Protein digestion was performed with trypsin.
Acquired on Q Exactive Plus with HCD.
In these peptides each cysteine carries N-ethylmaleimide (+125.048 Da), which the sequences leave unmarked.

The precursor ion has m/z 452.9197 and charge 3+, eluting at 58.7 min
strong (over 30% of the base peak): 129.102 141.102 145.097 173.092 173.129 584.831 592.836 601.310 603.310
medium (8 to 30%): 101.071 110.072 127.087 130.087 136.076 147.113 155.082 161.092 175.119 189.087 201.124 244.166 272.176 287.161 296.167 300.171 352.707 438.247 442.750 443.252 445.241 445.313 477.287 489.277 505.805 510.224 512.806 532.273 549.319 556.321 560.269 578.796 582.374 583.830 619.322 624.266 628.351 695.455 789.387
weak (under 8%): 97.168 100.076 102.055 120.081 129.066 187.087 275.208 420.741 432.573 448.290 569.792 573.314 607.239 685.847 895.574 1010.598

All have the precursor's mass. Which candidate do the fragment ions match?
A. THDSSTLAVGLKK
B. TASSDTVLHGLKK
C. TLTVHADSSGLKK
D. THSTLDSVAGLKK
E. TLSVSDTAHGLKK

The answer is B. Matched b and y fragment ions: 4 for A, 13 for B, 4 for C, 4 for D and 6 for E.

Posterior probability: 99%
What each peak is: 145.097 -> a(2); 592.836 -> y(11)²⁺; 173.092 -> b(2); 129.102 -> y(1)-H2O; 147.113 -> y(1); 628.351 -> y(12)²⁺; 549.319 -> y(10)²⁺; 582.374 -> y(5); 583.830 -> y(11)-H2O²⁺; 695.455 -> y(6); 130.087 -> y(1)-NH3; 110.072 -> H immonium; 445.313 -> y(4); 505.805 -> y(9)²⁺; 155.082 -> b(2)-H2O; 448.290 -> y(8)²⁺; 275.208 -> y(2); 895.574 -> y(8); 1010.598 -> y(9)